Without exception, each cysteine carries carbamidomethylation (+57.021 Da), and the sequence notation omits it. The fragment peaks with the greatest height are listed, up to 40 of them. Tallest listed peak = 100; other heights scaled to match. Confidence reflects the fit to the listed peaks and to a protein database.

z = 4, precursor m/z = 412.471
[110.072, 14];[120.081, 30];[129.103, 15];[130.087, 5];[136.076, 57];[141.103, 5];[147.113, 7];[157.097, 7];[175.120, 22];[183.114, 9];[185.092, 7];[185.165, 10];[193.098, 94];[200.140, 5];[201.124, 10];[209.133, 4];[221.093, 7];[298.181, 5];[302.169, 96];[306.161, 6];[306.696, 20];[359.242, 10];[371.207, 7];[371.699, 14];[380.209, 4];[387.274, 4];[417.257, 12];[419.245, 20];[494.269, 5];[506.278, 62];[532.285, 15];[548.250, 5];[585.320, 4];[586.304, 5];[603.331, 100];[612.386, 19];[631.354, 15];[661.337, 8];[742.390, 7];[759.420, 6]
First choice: NLREFDLQVDNRK [99%]
PTMs: none; Theoretical neutral mass: 1645.8536 Da; Share of listed intensity explained: 20%; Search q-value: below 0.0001; Organism: Homo sapiens
Labelled peaks: 147.11 is y1+, 417.26 is y3+, 209.13 is y3++, 532.29 is y4+, 631.35 is y5+, 759.42 is y6+, 380.21 is y6++, 494.27 is y8++, 129.10 is y1-H2O+, 130.09 is y1-NH3+, 742.39 is y6-NH3+, 371.21 is y6-H2O++, 371.70 is y6-NH3++, 200.14 is a2+, 120.08 is imm. F

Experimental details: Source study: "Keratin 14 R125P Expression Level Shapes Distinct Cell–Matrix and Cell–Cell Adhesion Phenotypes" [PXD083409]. The sample analysed here came from Homo sapiens. Sample details: material: integrin adhesion complexes from keratinocytes; time: 72 h culture; extract: DTBP-crosslinked integrin adhesion complex isolation, in-gel trypsin digestion. Protein digestion was performed with trypsin. Instrument for these spectra: Q Exactive HF.